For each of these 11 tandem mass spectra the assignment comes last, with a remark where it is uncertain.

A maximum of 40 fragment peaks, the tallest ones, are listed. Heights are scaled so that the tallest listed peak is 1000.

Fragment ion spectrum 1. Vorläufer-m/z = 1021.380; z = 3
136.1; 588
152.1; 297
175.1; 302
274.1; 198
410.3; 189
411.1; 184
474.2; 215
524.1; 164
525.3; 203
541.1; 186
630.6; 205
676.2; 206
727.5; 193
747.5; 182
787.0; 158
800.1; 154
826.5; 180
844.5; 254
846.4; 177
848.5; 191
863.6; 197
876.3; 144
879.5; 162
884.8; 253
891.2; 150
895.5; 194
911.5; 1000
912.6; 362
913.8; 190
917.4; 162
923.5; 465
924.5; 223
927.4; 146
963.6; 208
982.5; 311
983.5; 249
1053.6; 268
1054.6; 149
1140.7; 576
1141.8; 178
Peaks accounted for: -
Candidate: no peptide assigned

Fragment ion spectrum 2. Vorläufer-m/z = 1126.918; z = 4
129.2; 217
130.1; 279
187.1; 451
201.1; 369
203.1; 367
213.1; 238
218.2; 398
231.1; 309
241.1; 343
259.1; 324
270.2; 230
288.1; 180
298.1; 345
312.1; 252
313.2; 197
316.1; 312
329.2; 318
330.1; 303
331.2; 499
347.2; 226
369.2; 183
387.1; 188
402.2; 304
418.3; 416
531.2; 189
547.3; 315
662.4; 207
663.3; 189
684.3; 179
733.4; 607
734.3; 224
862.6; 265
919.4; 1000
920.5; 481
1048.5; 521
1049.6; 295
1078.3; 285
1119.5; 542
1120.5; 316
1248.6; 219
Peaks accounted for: -
Candidate: no peptide assigned

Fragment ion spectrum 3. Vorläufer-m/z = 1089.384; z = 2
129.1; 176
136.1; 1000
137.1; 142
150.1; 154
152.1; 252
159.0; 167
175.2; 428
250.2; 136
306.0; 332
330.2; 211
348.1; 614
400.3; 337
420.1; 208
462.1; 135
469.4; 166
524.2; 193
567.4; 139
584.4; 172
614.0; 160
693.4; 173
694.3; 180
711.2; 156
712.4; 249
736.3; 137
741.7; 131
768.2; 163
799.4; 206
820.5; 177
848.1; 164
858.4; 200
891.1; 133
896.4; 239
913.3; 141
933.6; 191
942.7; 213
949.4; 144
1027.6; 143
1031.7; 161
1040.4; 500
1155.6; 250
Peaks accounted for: 159.0 = b2, 175.2 = y1, 400.3 = y3, 469.4 = y4-H3PO4, 567.4 = y4, 584.4 = y5-H3PO4, 712.4 = y6-H3PO4, 768.2 = a7, 799.4 = y7-H3PO4, 913.3 = y8-H3PO4, 1040.4 = precursor-H3PO4++, 1155.6 = y10-H3PO4
Candidate: SAS(+79.97)S(+79.97)DTSEELNSQDS(+79.97)PKR, very low; or SAS(+79.97)SDT(+79.97)SEELNSQDS(+79.97)PKR, very low; or SASS(+79.97)DT(+79.97)SEELNSQDS(+79.97)PKR, very low; or SASS(+79.97)DTS(+79.97)EELNSQDS(+79.97)PKR, very low
The site of the modification is ambiguous.

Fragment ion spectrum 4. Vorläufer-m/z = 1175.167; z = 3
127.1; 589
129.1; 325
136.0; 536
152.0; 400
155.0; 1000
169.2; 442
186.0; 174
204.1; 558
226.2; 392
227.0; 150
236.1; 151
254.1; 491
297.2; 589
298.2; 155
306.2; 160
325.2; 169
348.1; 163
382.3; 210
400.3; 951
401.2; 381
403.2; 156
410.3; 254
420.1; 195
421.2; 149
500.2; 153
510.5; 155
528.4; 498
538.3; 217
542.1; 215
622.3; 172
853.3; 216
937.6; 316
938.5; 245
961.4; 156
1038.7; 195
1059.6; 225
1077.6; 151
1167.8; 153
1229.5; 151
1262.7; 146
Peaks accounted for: -
Candidate: not identified

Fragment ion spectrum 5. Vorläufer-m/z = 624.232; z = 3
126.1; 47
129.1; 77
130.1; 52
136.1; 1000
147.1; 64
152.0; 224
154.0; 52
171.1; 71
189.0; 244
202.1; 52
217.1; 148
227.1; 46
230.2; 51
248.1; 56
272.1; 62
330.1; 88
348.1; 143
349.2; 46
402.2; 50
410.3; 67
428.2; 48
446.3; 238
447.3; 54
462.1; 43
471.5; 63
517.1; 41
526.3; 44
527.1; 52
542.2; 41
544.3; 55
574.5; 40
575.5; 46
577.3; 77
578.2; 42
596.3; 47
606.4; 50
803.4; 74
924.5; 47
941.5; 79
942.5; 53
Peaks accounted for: 129.1 = y1-H2O, 147.1 = y1, 189.0 = a2, 217.1 = b2, 230.2 = y2-H2O, 248.1 = y2, 428.2 = y4-H2O, 446.3 = y4, 447.3 = y4 isotope, 577.3 = y5, 606.4 = b6
Candidate: SENSSTQS(+79.97)S(+79.97)PEMPTTK, very low; or SENS(+79.97)STQSS(+79.97)PEMPTTK, very low; or SENSS(+79.97)TQSS(+79.97)PEMPTTK, very low; or SENSST(+79.97)QSS(+79.97)PEMPTTK, very low
The site of the modification is ambiguous.

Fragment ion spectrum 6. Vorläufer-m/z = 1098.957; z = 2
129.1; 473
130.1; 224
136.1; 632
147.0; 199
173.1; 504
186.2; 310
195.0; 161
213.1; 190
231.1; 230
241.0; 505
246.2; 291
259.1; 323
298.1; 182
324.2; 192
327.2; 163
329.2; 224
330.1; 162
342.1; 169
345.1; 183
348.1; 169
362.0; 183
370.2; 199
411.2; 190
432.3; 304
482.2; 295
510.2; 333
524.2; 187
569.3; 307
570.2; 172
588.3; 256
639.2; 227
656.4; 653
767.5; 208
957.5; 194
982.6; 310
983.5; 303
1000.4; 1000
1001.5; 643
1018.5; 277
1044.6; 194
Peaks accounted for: -
Candidate: no confident match

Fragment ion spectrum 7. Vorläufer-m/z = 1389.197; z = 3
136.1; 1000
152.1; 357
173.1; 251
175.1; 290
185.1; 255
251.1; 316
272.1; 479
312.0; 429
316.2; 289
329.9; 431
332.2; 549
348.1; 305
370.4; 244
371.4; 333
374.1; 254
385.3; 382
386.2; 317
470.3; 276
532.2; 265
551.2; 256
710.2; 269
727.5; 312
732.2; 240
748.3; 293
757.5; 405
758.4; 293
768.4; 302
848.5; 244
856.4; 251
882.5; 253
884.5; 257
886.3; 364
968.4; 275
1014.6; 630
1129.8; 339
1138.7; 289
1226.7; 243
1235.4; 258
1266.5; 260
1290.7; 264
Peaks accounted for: -
Candidate: no peptide assigned

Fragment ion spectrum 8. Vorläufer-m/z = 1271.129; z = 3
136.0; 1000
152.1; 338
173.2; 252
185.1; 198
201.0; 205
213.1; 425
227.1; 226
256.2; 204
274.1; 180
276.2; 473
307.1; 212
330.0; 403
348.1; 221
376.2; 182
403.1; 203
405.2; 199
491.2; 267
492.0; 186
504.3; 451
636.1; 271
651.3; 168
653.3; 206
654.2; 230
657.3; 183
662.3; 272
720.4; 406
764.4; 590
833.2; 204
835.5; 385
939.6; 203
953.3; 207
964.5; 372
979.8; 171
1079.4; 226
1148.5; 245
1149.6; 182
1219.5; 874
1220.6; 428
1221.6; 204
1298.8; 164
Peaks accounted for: -
Candidate: no reliable match

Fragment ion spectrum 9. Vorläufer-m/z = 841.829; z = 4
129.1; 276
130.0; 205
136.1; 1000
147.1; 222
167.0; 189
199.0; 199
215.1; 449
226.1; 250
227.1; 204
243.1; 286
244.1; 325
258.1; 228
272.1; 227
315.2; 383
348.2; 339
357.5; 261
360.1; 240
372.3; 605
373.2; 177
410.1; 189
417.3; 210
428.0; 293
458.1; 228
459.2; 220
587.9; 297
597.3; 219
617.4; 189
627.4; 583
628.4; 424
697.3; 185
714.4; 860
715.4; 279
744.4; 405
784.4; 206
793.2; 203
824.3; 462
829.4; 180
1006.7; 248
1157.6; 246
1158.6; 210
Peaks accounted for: -
Candidate: not identified

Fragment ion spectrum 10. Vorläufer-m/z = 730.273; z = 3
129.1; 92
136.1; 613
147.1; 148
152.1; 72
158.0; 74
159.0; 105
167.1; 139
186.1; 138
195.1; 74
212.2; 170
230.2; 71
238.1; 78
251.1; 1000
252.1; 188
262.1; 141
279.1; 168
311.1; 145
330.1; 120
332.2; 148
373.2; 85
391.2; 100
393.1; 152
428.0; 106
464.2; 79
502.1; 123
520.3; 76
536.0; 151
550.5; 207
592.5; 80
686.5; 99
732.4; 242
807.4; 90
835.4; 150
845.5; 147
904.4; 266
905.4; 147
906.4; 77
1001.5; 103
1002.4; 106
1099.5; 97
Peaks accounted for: 129.1 = y1-H2O, 136.1 = imm. Y, 147.1 = y1, 251.1 = a2, 262.1 = y2, 279.1 = b2, 373.2 = y3-H2O, 391.2 = y3, 393.1 = b3, 464.2 = b4, 520.3 = y4, 550.5 = y9++, 686.5 = b13++, 807.4 = y7-H3PO4, 835.4 = b15++, 904.4 = y8-H3PO4, 1001.5 = y9-H3PO4, 1002.4 = y8, 1099.5 = y9
Candidate: DYNASASTIS(+79.97)PPSS(+79.97)MEEDK, very low; or DYNASASTIS(+79.97)PPS(+79.97)SMEEDK, very low; or DYNASAS(+79.97)TISPPSS(+79.97)MEEDK, very low; or DYNAS(+79.97)ASTISPPSS(+79.97)MEEDK, very low
The site of the modification is ambiguous.

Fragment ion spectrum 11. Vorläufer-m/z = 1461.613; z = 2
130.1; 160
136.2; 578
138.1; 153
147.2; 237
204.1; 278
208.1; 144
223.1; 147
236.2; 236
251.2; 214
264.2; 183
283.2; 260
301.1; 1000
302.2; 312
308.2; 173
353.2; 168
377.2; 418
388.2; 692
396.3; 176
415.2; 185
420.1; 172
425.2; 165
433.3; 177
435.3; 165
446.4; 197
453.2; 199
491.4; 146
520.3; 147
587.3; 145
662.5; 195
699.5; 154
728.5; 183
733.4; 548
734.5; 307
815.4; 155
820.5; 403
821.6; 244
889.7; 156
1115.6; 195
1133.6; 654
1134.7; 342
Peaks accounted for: -
Candidate: unassigned

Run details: Material from Mus musculus was analysed. Mass spectrometer used: Orbitrap Fusion Lumos. The fragment scans are low resolution (about ±0.5 m/z).